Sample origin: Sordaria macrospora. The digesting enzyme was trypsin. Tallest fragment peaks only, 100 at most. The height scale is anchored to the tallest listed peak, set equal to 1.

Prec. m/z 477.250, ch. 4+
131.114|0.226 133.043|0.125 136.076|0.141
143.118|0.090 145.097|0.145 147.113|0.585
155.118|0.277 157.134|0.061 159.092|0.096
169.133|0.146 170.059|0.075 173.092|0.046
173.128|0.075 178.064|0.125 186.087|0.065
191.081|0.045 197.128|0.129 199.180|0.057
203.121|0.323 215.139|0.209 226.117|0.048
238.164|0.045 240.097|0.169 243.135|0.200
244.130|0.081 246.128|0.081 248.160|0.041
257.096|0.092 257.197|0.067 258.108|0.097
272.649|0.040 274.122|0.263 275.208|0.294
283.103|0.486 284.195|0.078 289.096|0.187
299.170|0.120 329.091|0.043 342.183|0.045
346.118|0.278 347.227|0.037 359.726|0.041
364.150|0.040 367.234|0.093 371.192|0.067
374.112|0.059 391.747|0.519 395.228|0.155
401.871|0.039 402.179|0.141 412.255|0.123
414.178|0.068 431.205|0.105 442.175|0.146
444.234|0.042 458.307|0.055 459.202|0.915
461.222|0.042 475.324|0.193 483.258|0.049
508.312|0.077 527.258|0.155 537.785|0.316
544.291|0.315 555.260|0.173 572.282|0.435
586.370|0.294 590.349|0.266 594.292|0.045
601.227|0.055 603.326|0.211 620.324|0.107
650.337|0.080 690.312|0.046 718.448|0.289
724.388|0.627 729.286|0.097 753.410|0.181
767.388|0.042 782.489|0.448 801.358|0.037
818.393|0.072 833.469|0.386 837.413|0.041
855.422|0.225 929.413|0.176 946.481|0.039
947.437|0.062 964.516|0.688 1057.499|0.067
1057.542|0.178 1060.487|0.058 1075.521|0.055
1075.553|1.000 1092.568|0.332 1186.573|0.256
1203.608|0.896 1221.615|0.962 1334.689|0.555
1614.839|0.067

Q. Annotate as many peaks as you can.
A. 1075.553 -> y9-NH3; 1221.615 -> y10; 459.202 -> b4; 1203.608 -> y10-H2O; 964.516 -> y8; 724.388 -> y12²⁺; 147.113 -> y1; 1334.689 -> y11; 572.282 -> b5; 833.469 -> y7; 1092.568 -> y9; 537.785 -> y9-H2O²⁺; 544.291 -> a5; 275.208 -> y2; 718.448 -> y6; 346.118 -> int(C[Carbamidomethyl]QG); 590.349 -> y5; 274.122 -> b2; 215.139 -> int(LE-CO); 243.135 -> int(LE); 475.324 -> y4; 289.096 -> int(C[Carbamidomethyl]Q); 555.260 -> b5-NH3; 240.097 -> int(EQ-H2O); 442.175 -> b4-NH3; 402.179 -> b3; 133.043 -> immonium C(cam); 412.255 -> int(QGLL); 299.170 -> int(QGL); 431.205 -> a4; 258.108 -> int(EQ); 244.130 -> int(DK); 246.128 -> a2; 284.195 -> int(GLL); 371.192 -> int(LEQ); 1614.839 -> y14-H2O; 257.197 -> y2-H2O; 186.087 -> int(QG); 483.258 -> y12³⁺; 238.164 -> y4²⁺; 359.726 -> y6²⁺

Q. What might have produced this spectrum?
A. LC[Carbamidomethyl]QGLLEQMDKDSIKK 0.99

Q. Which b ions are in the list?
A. b2, b3, b4 and b5.

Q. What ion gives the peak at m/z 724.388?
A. It is y12²⁺ at m/z 724.388: the last 12 residues (LLEQMDKDSIKK), charge 2+.

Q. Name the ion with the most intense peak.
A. Peak m/z 1075.553 -> y9-NH3: the last 9 residues (QMDKDSIKK), charge 1+ after loss of ammonia.